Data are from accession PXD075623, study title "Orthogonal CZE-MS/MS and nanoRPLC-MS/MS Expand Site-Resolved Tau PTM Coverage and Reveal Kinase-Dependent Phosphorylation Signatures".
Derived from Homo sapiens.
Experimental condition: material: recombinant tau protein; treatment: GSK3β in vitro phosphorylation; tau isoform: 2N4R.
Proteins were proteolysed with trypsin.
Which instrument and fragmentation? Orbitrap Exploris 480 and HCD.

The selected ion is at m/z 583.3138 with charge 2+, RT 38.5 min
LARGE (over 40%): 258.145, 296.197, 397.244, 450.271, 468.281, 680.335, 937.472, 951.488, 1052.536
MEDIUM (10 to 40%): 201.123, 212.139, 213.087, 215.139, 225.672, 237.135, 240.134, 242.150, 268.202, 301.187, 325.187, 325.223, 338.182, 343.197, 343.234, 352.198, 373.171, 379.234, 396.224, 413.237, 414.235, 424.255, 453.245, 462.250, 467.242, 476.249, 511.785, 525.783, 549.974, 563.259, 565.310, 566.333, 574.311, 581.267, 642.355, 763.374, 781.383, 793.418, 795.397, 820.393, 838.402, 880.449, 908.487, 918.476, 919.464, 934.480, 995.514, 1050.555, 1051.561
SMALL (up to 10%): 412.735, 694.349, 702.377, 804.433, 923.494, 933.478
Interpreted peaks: 215.139: y2; 352.198: y3; 453.245: y4; 566.333: y5; 795.397: y7; 908.487: y8; 995.514: y9; 1052.536: y10; 258.145: b3; 951.488: b9; 476.249: b9++; 1050.555: b10; 525.783: b10++; 240.134: b3-H2O; 933.478: b9-H2O; 467.242: b9-H2O++; 923.494: a9; 574.311: precursor-H2O++; 338.182: int THV; 373.171: int GSLD; 1051.561: b10 iso1
Putative IDs:
  IGSLDNITHVP: high, 99%
Modified residues: none | Monoisotopic mass: 1164.6139 Da | Mass error: -0.7 ppm | Intensity explained: 33% | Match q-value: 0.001 | Taxon: Homo sapiens | Precursor neutral mass: 1164.613 Da | Specificity: one end was not made by the enzyme | Order taken from the database: D5-N6